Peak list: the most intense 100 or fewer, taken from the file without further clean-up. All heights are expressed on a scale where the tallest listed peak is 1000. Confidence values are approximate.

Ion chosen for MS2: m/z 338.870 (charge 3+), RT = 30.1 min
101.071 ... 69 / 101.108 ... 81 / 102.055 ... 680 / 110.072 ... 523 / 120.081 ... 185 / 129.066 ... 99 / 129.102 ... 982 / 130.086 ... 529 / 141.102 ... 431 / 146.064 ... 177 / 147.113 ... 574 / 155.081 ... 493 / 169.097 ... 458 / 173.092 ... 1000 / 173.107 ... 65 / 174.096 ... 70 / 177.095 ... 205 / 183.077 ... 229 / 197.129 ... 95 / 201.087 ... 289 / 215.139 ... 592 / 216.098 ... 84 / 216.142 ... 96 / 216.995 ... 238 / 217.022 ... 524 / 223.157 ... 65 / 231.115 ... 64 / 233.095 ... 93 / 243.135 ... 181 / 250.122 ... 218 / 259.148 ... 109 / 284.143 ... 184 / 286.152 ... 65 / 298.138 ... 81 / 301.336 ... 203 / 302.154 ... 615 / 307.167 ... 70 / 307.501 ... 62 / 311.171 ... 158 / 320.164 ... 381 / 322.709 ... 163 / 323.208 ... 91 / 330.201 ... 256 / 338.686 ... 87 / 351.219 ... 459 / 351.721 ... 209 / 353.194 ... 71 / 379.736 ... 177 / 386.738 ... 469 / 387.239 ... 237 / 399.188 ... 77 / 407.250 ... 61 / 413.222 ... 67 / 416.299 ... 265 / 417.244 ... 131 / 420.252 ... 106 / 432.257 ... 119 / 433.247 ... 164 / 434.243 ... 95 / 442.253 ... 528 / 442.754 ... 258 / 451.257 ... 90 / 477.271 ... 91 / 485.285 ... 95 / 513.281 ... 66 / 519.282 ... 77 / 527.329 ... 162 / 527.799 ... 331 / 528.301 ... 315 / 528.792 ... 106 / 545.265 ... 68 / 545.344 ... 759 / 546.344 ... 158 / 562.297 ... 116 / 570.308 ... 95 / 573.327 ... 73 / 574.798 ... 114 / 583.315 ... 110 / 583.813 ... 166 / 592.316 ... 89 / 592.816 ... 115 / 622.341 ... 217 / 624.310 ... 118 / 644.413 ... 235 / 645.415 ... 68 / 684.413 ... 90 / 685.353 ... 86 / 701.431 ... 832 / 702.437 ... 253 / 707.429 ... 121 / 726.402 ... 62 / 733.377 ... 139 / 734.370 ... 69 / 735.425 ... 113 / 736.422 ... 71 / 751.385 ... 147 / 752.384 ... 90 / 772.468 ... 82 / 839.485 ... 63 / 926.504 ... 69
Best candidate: LEAGVERIK - 99%
Modifications: none | Molecular formula: C44H79N13O14 | Protein: Guanine nucleotide-binding protein G(I)/G(S)/G(O) subunit gamma-10 (Gng10, Q9CXP8) | Residues: 19-27
Peak labels:
immonium K 101.108
immonium E 102.055
y1-H2O 129.102
y1-NH3 130.086
y1 147.113
a2 215.139
a2 13C 216.142
b2 243.135
y5++ 322.709
y5++ 13C 323.208
y6++ 351.219
y6++ 13C 351.721
y7++ 386.738
y7++ 13C 387.239
y3 416.299
y8-H2O++ 442.253
y8-H2O++ 13C 442.754
y8++ 451.257
y4-H2O 527.329
y4 545.344
y4 13C 546.344
y5 644.413
y5 13C 645.415
y6 701.431
y6 13C 702.437
y7 772.468

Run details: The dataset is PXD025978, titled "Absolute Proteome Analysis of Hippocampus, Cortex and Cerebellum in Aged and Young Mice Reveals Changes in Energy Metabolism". The specimen is from Mus musculus. Experimental condition: strain: C57BL/10J; extract: SDS lysate, MED FASP LysC and trypsin digest. Peptides were produced with trypsin as the protease. Fragment spectra were generated by HCD and measured on Q Exactive HF.